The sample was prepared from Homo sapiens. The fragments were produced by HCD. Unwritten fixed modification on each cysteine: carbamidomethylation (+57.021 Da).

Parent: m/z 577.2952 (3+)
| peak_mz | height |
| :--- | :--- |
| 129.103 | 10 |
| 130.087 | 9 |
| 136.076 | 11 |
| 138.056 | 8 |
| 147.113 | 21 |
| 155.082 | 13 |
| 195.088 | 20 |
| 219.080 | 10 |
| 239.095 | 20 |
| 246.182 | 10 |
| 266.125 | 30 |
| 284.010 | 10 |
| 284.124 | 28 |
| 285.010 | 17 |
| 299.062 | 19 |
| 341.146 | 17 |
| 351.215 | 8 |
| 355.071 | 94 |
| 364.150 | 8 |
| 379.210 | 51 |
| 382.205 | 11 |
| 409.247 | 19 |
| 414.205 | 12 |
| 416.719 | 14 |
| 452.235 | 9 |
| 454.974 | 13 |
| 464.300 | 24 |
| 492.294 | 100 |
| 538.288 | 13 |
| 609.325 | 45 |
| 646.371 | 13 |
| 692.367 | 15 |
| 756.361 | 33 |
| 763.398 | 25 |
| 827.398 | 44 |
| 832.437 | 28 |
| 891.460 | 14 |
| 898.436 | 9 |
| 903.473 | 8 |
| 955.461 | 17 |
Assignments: {"y1 +K": 147.11, "y2 +V": 246.18, "y3 +Y": 409.25, "y4 +E": 538.29, "y5 +A": 609.33, "y6 +M(ox)": 756.36, "y7 +A": 827.40, "y7(2+)": 414.21, "y8 +A": 898.44, "y9 +G": 955.46, "b2 +GH": 195.09, "b3 +A": 266.13, "b4 +L": 379.21, "b5 +L": 492.29, "b7 +PG": 646.37, "b9 +EG": 832.44, "b9(2+)": 416.72, "b10 +A": 903.47, "b10(2+)": 452.24, "y1-H2O": 129.10, "y1-NH3": 130.09, "y6-CH4SO": 692.37, "y7-CH4SO": 763.40, "y7-CH4SO(2+)": 382.21, "y9-CH4SO": 891.46, "a4": 351.22, "a5": 464.30, "PG internal": 155.08, "AM(ox) internal": 219.08, "PGE internal": 284.12, "PGEG internal": 341.15, "AEY internal": 364.15, "imm. Y": 136.08}
Candidate peptides:
#1 GHALLPGEGAAM(ox)AEYVK 0.99
Calculated mass: 1728.8505 Da; Error: +7.7 ppm; Bonds covered: 14 of 16; Measured neutral mass: 1728.864 Da; Order not shown by the fragments: G1-H2, P6-G7